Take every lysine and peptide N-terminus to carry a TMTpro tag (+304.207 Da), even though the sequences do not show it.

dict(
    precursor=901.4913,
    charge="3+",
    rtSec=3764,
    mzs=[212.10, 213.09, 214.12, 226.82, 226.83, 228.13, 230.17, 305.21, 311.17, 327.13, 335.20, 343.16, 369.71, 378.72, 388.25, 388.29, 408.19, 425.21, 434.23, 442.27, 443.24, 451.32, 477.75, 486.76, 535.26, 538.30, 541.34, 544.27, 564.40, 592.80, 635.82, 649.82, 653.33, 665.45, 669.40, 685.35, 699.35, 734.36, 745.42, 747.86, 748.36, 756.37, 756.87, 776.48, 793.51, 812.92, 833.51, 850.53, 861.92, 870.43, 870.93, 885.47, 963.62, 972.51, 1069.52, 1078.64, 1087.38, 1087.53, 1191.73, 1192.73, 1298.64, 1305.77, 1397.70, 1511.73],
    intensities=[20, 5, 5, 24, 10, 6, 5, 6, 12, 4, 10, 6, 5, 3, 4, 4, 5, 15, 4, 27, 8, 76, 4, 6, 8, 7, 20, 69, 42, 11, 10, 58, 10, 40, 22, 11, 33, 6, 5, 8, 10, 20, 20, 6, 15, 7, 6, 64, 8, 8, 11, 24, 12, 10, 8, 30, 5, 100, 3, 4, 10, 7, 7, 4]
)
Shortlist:
  HVQSESDPNVNIDIGQTIK - near certain, 99%
PTMs: only the fixed ones
Formula: C104[13C]14H194N28[15N]4O39
Precursor error: -0.4 ppm
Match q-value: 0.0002
Protein: Putative membrane protein (Bd2674, Q6MJU4)
Location: 74-92
Assignments: 212.10 is internal PN, 213.09 is internal DP, 214.12 is internal NV, 228.13 is internal VQ, 305.21 is intact tag, 311.17 is internal PNV, 327.13 is internal DPN, 335.20 is b3^2+, 343.16 is internal NID, 369.71 is b4-H2O^2+, 378.72 is b4^2+, 388.25 is y4-H2O^2+, 425.21 is internal PNVN, 434.23 is b5-H2O^2+, 442.27 is b1, 443.24 is b5^2+, 451.32 is y1, 477.75 is b6-H2O^2+, 486.76 is b6^2+, 535.26 is b7-H2O^2+, 538.30 is internal PNVNI, 541.34 is b2, 544.27 is b7^2+, 564.40 is y2, 592.80 is b8^2+, 649.82 is b9^2+, 653.33 is internal PNVNID, 665.45 is y3, 669.40 is b3, 699.35 is b10^2+, 747.86 is b11-NH3^2+, 748.36 is b11-NH3^2+ M+1, 756.37 is b11^2+, 756.87 is b11^2+ M+1, 776.48 is y4-NH3, 793.51 is y4, 812.92 is b12^2+, 833.51 is y5-NH3, 850.53 is y5, 861.92 is b13-NH3^2+, 870.43 is b13^2+, 870.93 is b13^2+ M+1, 885.47 is b5, 963.62 is y6, 972.51 is b6, 1069.52 is b7-H2O, 1078.64 is y7, 1087.53 is b7, 1191.73 is y8, 1192.73 is y8 M+1, 1298.64 is b9, 1305.77 is y9, 1397.70 is b10, 1511.73 is b11

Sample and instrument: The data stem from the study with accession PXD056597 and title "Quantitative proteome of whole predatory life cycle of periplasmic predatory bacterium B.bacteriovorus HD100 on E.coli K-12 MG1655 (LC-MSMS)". Sample from Bdellovibrio bacteriovorus HD100. Experimental condition: strain: HD100 and K-12 MG1655; material: cell pellet; genotype: wild type; medium: Ca/HEPES buffer. Peptides were produced with trypsin as the protease. Analysis was carried out on Orbitrap Fusion Lumos.